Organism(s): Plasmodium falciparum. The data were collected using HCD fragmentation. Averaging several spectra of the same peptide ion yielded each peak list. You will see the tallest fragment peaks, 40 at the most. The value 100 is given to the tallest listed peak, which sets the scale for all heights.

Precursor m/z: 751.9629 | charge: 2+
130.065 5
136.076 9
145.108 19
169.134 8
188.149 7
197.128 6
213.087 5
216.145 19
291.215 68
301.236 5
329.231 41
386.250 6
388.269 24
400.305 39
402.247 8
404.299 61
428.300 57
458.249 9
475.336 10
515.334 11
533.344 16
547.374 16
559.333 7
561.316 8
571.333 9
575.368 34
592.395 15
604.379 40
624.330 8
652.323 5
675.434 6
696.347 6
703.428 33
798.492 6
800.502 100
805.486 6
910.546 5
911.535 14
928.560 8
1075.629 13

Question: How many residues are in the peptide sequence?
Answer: The peptide has 11 residues.

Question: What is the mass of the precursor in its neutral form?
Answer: That works out to 1501.911 Da: (m/z − 1.00728) × 2.

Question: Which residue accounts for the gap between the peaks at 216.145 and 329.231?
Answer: The gap is 113.086, which matches leucine or isoleucine (L/I), residue mass 113.084.

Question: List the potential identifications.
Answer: {"(itraq4)-ALVFQPVAELK(itraq4)": "firm"}

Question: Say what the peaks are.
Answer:
145.108	intact tag
169.134	PV-CO internal
197.128	PV internal
216.145	b1
291.215	y1
301.236	a2
329.231	b2
400.305	a3
404.299	y2
428.300	b3
515.334	y3-H2O
533.344	y3
547.374	a4
575.368	b4
604.379	y4
675.434	a5
703.428	b5
910.546	y7-H2O
911.535	y7-NH3
928.560	y7
1075.629	y8

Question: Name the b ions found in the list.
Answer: b1, b2, b3, b4 and b5.

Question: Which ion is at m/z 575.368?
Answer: At m/z 575.368 the ion is b4, which denotes the first 4 residues (ALVF), charge 1+.

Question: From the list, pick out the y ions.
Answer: y1, y2, y3, y4, y7 and y8.